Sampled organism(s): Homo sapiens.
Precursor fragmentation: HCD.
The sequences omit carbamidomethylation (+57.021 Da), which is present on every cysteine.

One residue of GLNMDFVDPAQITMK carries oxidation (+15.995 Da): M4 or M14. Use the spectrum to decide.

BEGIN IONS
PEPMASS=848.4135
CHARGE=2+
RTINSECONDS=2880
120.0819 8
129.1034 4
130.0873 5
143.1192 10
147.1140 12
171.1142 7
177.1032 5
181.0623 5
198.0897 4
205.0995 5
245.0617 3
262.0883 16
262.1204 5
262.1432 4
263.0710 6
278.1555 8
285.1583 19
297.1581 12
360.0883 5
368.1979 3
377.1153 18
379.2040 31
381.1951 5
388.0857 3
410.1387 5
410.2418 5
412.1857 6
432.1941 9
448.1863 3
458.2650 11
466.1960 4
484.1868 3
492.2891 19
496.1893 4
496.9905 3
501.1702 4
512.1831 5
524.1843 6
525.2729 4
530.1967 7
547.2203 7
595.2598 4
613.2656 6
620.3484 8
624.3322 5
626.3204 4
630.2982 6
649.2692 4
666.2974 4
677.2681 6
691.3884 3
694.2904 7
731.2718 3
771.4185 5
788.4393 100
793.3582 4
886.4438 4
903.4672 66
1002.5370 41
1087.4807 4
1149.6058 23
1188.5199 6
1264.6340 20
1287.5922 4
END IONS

The answer is M4, corresponding to GLNM[Oxidation]DFVDPAQITMK. y(7) at 788.4393, y(8) at 903.4672 and y(9) at 1002.5370 will fit M4 but will not fit M14.

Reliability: 99%
Ions assigned: 120.0819 is immonium F | 129.1034 is y(1)-H2O | 130.0873 is y(1)-NH3 | 143.1192 is a(2) | 147.1140 is y(1) | 171.1142 is b(2) | 262.0883 is internal NM[Oxidation] | 263.0710 is internal M[Oxidation]D | 278.1555 is y(2) | 285.1583 is b(3) | 297.1581 is internal PAQ | 368.1979 is b(4)-CH4SO | 377.1153 is internal NM[Oxidation]D | 379.2040 is y(3) | 410.1387 is internal M[Oxidation]DF | 410.2418 is internal PAQI | 412.1857 is internal DPAQ | 432.1941 is b(4) | 492.2891 is y(4) | 524.1843 is internal NM[Oxidation]DF | 530.1967 is b(5)-NH3 | 547.2203 is b(5) | 620.3484 is y(5) | 666.2974 is a(6) | 677.2681 is b(6)-NH3 | 691.3884 is y(6) | 694.2904 is b(6) | 771.4185 is y(7)-NH3 | 788.4393 is y(7) | 793.3582 is b(7) | 886.4438 is y(8)-NH3 | 903.4672 is y(8) | 1002.5370 is y(9) | 1149.6058 is y(10) | 1264.6340 is y(11)